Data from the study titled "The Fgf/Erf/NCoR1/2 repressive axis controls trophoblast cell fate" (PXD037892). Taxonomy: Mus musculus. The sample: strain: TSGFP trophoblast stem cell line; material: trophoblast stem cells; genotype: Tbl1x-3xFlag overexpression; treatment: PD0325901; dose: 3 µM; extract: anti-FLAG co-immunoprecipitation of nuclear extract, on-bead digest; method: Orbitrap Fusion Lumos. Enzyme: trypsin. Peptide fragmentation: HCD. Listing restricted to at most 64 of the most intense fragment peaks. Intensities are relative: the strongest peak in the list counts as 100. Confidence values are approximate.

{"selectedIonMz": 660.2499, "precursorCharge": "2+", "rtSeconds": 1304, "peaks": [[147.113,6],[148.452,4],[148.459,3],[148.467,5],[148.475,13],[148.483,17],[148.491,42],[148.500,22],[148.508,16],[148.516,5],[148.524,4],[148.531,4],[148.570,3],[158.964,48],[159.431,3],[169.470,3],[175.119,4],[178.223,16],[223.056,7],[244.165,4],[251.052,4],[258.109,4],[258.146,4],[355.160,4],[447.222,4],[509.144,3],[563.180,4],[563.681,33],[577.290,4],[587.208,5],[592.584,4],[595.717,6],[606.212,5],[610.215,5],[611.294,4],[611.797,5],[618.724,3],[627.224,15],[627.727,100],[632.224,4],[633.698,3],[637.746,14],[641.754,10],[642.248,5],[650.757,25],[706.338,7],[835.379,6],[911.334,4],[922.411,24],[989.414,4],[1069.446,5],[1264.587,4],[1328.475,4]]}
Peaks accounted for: 147.113: y1, 223.056: a2, 251.052: b2, 258.146: y2-17, 577.290: y5, 706.338: y6, 835.379: y7, 922.411: y8, 1069.446: y9
Candidates:
- TC[+45.9877]M[+15.9949]SEETSNQK (0.90)
Mods: methylthio (MMTS) blocking on C2 and oxidation on M3 | Elemental formula: C48H82N14O23S3 | Calculated monoisotopic mass: 1318.4839 Da | Backbone bonds with an ion: 6 of 10 | Protein match: Vascular endothelial zinc finger 1 (Vezf1, Q9Z162) | Position in protein: 326-336 | Organism: Mus musculus | Residues whose order the peaks leave open: T1-C2, T7-Q10